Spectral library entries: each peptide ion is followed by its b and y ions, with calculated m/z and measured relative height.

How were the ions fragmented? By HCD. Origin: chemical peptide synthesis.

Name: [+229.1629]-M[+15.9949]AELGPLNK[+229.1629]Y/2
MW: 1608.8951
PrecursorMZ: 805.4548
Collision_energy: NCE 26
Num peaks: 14
377.206 28 b1
448.243 10 b2
539.339 13 y2
577.285 35 b3
653.382 26 y3
690.369 49 b4
714.918 59 b9++
747.391 25 b5
863.519 58 y5
920.540 100 y6
1033.624 60 y7
1071.571 12 b8
1162.667 25 y8
1233.704 47 y9

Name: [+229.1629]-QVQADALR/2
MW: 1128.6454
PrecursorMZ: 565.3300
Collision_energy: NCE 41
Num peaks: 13
175.119 100 y1
288.203 7 y2
358.229 51 b1
359.240 83 y3
457.297 28 b2
474.267 3 y4
545.304 7 y5
585.356 25 b3
656.393 8 b4
673.363 7 y6
771.420 75 b5
772.431 37 y7
842.457 25 b6

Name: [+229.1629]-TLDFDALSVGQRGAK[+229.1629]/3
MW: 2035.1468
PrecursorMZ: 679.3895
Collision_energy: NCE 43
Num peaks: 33
330.721 6 y4++
331.218 89 b1
376.276 62 y1
394.751 4 y5++
423.261 9 y6++
444.302 28 b2
447.313 20 y2
472.796 8 y7++
504.334 72 y3
516.312 9 y8++
559.329 100 b3
572.854 5 y9++
608.372 65 y10++
660.435 2 y4
665.886 4 y11++
706.397 14 b4
739.420 27 y12++
766.917 3 b12++
796.933 7 y13++
821.424 83 b5
845.515 10 y6
853.475 9 y14++
892.461 42 b6
944.584 4 y7
1005.545 10 b7
1031.616 12 y8
1092.578 7 b8
1144.700 6 y9
1191.646 1 b9
1215.737 6 y10
1248.667 2 b10
1330.764 3 y11
1477.832 1 y12

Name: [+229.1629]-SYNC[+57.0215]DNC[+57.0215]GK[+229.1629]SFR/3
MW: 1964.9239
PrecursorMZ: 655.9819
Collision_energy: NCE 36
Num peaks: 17
175.119 47 y1
317.202 16 b1
409.219 5 y3
412.253 5 y5++
480.266 16 b2
492.268 5 y6++
549.290 100 y7++
594.308 21 b3
743.840 5 y10++
754.339 11 b4
779.363 11 b9++
822.879 11 b10++
825.372 16 y11++
869.366 68 b5
896.413 32 b11++
983.409 11 b6
1097.572 5 y7

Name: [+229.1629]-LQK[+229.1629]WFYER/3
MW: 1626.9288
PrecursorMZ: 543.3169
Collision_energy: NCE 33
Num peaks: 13
175.119 81 y1
343.254 12 b1
414.789 17 b3++
467.225 5 y3
471.313 4 b2
507.829 33 b4++
579.319 8 y6++
581.363 63 b5++
614.293 7 y4
643.348 22 y7++
662.895 40 b6++
727.416 100 b7++
800.373 6 y5

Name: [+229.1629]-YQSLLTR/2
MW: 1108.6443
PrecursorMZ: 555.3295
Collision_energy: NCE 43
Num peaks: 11
175.119 100 y1
276.167 14 y2
389.251 9 y3
393.234 33 b1
502.335 8 y4
521.292 42 b2
589.367 13 y5
608.324 89 b3
717.425 17 y6
721.408 57 b4
834.492 18 b5

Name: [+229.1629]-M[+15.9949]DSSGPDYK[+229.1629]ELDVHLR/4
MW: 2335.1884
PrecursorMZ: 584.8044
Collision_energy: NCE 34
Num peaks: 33
175.119 30 y1
213.135 27 y3++
262.669 31 y4++
288.203 19 y2
320.182 9 y5++
376.724 13 y6++
377.206 14 b1
413.585 2 y8+++
425.262 35 y3
441.246 3 y7++
467.940 8 y9+++
492.233 41 b2
506.282 3 y10+++
524.330 65 y4
538.633 57 y11+++
557.640 22 y12+++
579.265 28 b3
586.651 5 y13+++
619.875 74 y8++
639.357 100 y5
666.297 45 b4
701.406 75 y9++
723.318 86 b5
728.363 19 b9++
752.441 35 y6
758.920 62 y10++
792.884 21 b10++
807.446 58 y11++
835.957 39 y12++
879.473 20 y13++
881.484 27 y7
906.940 9 b12++
935.398 16 b7

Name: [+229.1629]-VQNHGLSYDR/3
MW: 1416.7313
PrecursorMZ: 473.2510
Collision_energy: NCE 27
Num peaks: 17
175.119 33 y1
329.239 4 b1
354.703 61 b4++
383.214 95 b5++
424.206 32 y7++
439.756 28 b6++
453.209 8 y3
457.297 18 b2
481.228 3 y8++
483.272 11 b7++
540.241 52 y4
571.340 64 b3
622.317 37 b9++
653.325 37 y5
708.399 3 b4
710.347 100 y6
847.406 4 y7